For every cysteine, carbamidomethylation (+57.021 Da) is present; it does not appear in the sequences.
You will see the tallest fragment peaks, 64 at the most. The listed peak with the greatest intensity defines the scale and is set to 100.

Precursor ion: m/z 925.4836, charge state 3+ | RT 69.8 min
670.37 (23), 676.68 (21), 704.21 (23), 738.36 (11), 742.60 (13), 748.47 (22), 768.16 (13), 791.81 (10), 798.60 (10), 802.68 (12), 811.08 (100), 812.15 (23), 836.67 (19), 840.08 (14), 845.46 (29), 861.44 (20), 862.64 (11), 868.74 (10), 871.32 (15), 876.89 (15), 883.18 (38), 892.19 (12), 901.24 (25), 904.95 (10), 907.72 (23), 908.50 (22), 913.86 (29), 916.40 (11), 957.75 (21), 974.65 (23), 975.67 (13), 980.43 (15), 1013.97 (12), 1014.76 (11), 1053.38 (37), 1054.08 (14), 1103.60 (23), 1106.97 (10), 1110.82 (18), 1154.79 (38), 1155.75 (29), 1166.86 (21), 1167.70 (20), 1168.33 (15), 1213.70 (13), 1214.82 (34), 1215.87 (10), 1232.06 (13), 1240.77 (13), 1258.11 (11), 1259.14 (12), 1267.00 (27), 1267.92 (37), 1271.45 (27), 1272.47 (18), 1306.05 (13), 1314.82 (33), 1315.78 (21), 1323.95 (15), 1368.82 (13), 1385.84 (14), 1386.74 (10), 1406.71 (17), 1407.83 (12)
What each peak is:
- y7, 748.47
- y8 +L, 861.44
- y9 +L, 974.65
- y10 +E, 1103.60
- y11 +H, 1240.77
- y12 +Q, 1368.82
- y13^2 +D, 742.60
- y14^2 +H, 811.08
- y15^2 +D, 868.74
- y18^2 +KQI, 1053.38
- y19^2 +D, 1110.82
- y23^2, 1323.95
- y23^3, 883.18
- b6, 670.37
- b7 +K, 798.60
- b10 +QID, 1154.79
- b12 +HD, 1406.71
- b12^2, 704.21
- b13^2 +Q, 768.16
- b14^2 +H, 836.67
- b15^2 +E, 901.24
- b16^2 +L, 957.75
- b19^2 +LNA, 1106.97
- b21^2 +SE, 1214.82
- b22^2 +L, 1271.45
- b23^2 +S, 1314.82
- y9+i, 975.67
- b10+i, 1155.75
- b12+i, 1407.83
What it could be:
* KIAELDKQIDHDQHELLNASELSK - 99%
Formula: C119H196N34O42
Calculated monoisotopic mass: 2773.4246 Da
Explained intensity: 55%

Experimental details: Taxon: Staphylococcus aureus subsp. aureus str. Newman. Experimental condition: strain: Newman; material: cells; medium: chemically defined medium without methionine; treatment: methionine addition after methionine deprivation; dose: 10 mM methionine; time: 240 min after methionine addition; method: Orbitrap Elite, label-free. Protease for the digest: trypsin. The experiment used CID for fragmentation. Fragments were measured at unit resolution, so match them within 0.5 m/z.